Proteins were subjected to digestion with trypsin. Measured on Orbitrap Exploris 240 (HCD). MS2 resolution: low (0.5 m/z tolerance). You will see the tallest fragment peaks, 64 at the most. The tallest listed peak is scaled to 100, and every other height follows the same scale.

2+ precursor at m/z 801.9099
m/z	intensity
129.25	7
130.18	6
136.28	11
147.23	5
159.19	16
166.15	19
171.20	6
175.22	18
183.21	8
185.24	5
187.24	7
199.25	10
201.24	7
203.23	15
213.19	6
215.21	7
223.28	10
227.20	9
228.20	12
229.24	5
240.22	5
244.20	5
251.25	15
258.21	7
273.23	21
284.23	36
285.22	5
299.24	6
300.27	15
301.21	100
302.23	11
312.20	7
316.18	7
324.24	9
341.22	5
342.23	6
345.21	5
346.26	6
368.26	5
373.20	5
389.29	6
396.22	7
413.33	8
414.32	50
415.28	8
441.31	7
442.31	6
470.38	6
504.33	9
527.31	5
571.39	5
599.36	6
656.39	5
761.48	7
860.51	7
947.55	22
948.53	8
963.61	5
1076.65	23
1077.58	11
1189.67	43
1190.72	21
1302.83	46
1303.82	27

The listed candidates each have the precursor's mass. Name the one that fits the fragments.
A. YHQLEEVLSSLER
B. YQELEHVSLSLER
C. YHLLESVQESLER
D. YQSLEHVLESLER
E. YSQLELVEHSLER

Candidate C, YHLLESVQESLER.

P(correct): 99%
Peak annotations: 301.21 -> b2 | 414.32 -> b3 | 1302.83 -> y11 | 1189.67 -> y10 | 1303.82 -> y11 isotope | 1076.65 -> y9 | 947.55 -> y8 | 273.23 -> a2 | 1190.72 -> y10 isotope | 175.22 -> y1 | 1077.58 -> y9 isotope | 504.33 -> y4 | 948.53 -> y8 isotope | 415.28 -> b3 isotope | 396.22 -> b3-H2O | 860.51 -> y7 | 761.48 -> y6 | 527.31 -> b4 | 656.39 -> b5